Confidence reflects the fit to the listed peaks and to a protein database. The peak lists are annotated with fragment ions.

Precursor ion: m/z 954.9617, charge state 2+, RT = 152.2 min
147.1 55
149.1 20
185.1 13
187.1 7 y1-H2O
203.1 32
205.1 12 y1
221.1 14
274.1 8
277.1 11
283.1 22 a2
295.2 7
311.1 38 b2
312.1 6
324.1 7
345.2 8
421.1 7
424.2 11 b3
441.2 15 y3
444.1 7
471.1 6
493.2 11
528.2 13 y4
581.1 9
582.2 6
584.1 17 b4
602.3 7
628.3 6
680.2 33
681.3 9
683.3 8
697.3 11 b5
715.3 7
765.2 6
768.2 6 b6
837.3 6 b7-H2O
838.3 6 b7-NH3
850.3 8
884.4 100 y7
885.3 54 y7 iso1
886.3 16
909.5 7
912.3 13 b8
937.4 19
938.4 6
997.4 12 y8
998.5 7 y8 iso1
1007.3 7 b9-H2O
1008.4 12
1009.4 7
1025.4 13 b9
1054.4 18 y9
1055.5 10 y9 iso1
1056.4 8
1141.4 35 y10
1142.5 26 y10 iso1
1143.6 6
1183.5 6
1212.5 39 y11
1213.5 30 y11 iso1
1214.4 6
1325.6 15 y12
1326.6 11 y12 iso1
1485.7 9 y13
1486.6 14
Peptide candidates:
1) YFLC[+57.0215]LASGIPC[+57.0215]VSHVW: high, 99%
Modifications: carbamidomethylation on C4 and carbamidomethylation on C11
Elemental formula: C89H129N21O22S2
Precursor mass error: +1.4 ppm
Explained intensity: 58%
Backbone bonds with an ion: 11 of 15
Observed mass: 1907.909 Da
Stretches of unproven order: Y1-F2, P10-V12, H14-V15

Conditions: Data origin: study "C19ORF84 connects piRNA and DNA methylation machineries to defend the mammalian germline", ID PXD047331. Source organism: Mus musculus. Protease: trypsin. Acquisition details: instrument Orbitrap Fusion Lumos, fragmentation HCD. MS2 resolution: low (0.5 m/z tolerance).